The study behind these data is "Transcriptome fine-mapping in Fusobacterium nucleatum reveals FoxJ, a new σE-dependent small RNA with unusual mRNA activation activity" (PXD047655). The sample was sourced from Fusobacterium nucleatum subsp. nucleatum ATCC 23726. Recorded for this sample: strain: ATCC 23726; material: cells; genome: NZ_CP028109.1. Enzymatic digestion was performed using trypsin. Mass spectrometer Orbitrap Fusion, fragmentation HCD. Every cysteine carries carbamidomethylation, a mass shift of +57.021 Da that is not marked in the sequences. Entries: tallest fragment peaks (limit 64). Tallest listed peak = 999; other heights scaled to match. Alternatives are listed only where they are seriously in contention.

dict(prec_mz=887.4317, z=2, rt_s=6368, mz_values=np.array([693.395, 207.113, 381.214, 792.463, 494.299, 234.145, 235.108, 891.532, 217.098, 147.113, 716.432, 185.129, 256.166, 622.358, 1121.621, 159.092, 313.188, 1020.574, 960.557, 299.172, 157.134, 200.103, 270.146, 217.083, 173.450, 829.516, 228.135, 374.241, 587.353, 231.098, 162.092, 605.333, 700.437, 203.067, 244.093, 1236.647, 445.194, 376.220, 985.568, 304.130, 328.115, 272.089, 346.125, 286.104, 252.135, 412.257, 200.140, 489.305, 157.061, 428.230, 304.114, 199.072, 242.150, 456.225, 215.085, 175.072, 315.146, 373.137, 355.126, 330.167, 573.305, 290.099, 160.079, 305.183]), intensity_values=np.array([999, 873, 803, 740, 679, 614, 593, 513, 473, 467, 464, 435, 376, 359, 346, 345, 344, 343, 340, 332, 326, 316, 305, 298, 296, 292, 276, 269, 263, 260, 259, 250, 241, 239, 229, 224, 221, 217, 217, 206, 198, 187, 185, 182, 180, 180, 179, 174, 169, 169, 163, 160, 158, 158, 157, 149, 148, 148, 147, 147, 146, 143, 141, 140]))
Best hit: FSSDTDTEVVAQLFSK
ID confidence: secure, 99%
Molecular formula: C78H120N18O29
Error: +1.1 ppm
Share of listed intensity explained: 64%
Bond coverage: 12 of 15
Source protein: Glutamine--fructose-6-phosphate aminotransferase [isomerizing] (glmS, Q8RG65)
Location: 121-136
Protein's organism: Fusobacterium nucleatum
Peak assignments:
| m/z | ion |
|---|---|
| 693.40 | y6 |
| 207.11 | a2 |
| 381.21 | y3 |
| 792.46 | y7 |
| 494.30 | y4 |
| 234.15 | y2 |
| 235.11 | b2 |
| 891.53 | y8 |
| 217.10 | b2-H2O |
| 147.11 | y1 |
| 622.36 | y5 |
| 1121.62 | y10 |
| 313.19 | int AQL |
| 1020.57 | y9 |
| 299.17 | int VAQ |
| 200.10 | int AQ |
| 217.08 | int DT |
| 231.10 | int TE |
| 605.33 | y5-NH3 |
| 203.07 | int SD |
| 1236.65 | y11 |
| 445.19 | int DTEV |
| 304.13 | b3-H2O |
| 328.12 | int DTE-H2O |
| 272.09 | int SSD-H2O |
| 346.13 | int DTE |
| 286.10 | int SDT-H2O |
| 412.26 | int VAQL |
| 157.06 | int SS-H2O |
| 304.11 | int SDT |
| 199.07 | int DT-H2O |
| 242.15 | int QL |
| 175.07 | int SS |
| 330.17 | int TEV |
| 290.10 | int SSD |